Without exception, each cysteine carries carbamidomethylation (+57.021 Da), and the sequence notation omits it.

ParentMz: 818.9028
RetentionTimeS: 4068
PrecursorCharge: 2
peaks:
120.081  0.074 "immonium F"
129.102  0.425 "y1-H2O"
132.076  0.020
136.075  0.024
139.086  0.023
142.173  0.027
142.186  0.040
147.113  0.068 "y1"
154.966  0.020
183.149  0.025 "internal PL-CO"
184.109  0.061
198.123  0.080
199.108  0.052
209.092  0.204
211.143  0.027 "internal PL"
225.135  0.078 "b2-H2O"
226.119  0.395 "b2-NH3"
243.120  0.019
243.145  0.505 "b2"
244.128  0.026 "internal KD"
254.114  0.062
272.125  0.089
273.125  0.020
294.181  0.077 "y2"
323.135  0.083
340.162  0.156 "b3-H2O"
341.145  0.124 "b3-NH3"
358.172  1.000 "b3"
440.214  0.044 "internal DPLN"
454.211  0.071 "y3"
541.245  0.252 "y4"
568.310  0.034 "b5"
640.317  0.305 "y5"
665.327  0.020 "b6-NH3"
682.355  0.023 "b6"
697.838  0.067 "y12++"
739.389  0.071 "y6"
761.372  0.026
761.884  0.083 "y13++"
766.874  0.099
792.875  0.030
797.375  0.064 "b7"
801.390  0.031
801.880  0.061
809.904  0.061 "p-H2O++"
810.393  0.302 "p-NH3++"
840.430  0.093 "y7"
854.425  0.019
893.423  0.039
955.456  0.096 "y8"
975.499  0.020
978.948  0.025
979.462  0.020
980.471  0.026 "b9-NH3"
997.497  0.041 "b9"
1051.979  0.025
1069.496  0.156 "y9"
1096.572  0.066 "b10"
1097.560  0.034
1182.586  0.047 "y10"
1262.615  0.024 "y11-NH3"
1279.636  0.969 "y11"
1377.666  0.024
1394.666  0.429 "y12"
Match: NKDPLNDTVVSCFK (0.99)
Precursor mass error: -1.0 ppm
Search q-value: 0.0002
Organism: Pristionchus pacificus
Observed mass: 1635.791 Da

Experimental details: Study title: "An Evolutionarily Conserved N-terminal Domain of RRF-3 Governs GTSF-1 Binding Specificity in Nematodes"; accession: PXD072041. The study covers Caenorhabditis briggsae and Pristionchus pacificus. Recorded for this sample: material: whole animals (gravid adults); genotype: wild type; treatment: IgG control (rabbit IgG); time: adult; extract: immunoprecipitation. Peptides were generated by digestion with trypsin. Instrument = Q Exactive Plus; fragmentation = HCD.